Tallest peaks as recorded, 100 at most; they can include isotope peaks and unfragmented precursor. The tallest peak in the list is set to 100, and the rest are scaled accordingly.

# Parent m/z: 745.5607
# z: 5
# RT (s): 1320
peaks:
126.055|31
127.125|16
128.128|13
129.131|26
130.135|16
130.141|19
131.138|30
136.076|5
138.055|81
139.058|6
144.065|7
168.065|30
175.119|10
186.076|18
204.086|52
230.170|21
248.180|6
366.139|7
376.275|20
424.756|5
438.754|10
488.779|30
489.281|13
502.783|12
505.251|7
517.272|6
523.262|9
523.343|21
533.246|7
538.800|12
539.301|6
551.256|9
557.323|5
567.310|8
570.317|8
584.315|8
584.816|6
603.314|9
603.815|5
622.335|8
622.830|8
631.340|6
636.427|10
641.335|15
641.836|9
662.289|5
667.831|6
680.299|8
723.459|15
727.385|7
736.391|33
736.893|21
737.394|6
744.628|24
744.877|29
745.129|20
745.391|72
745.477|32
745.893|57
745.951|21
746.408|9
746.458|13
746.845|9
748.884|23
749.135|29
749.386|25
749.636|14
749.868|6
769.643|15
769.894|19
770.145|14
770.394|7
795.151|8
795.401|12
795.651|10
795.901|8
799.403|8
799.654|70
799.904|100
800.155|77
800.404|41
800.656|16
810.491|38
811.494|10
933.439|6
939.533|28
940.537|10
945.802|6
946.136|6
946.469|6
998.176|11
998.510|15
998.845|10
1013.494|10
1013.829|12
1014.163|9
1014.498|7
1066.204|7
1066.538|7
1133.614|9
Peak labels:
y1	175.119
y6^2+	488.779
y8^2+	603.314
y9^2+	667.831
b3^2+	438.754
b5^2+	502.783
b6^2+	584.315
b7^2+	641.335
ox HexNAc fragment	138.055
ox HexNAc fragment	144.065
ox HexNAc-2H2O	168.065
ox HexNAc-H2O	186.076
ox HexNAc	204.086
ox HexHexNAc	366.139
Y0^4+	748.884
Y1^4+	799.654
Y0^3+	998.176
imm(Y)	136.076
intact tag	230.170
tag reporter	127.125
tag reporter	128.128
tag reporter	129.131
tag reporter	130.135
tag reporter	130.141
tag reporter	131.138
ox HexNAc fragment M+1	139.058
y6^2+ M+1	489.281
b6^2+ M+1	584.816
y8^2+ M+1	603.815
b7^2+ M+1	641.836
Y0^4+ M+1	749.135
Y0^4+ M+2	749.386
Y0^4+ M+3	749.636
Y1^4+ M+1	799.904
Y1^4+ M+2	800.155
Y1^4+ M+3	800.404
Y0^3+ M+1	998.510
Y0^3+ M+2	998.845
Call: (tmt)-K(tmt)C(cam)EAGYN(HexNAc2Hex2)ITYENDK(tmt)HYGSR isolated at M+1 [0.90]
PTMs: a TMT 6/10/11-plex tag on the N-terminus, a TMT 6/10/11-plex tag on K1, carbamidomethylation on C2, an N-glycan of composition HexNAc2Hex2 on N7 and a TMT 6/10/11-plex tag on K14 | Elemental formula: C150[13C]12H251N34[15N]3O60S | Intensity explained: 51% | From protein: Cathepsin B-like cysteine proteinase (R4JJT1) | Protein positions: 215-233 | Observed mass: 3722.767 Da (M+1 peak)

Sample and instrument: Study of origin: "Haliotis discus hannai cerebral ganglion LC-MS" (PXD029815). The sample was prepared from Haliotis discus hannai. Digestion: trypsin. Instrument: LTQ FT (fragmentation by HCD).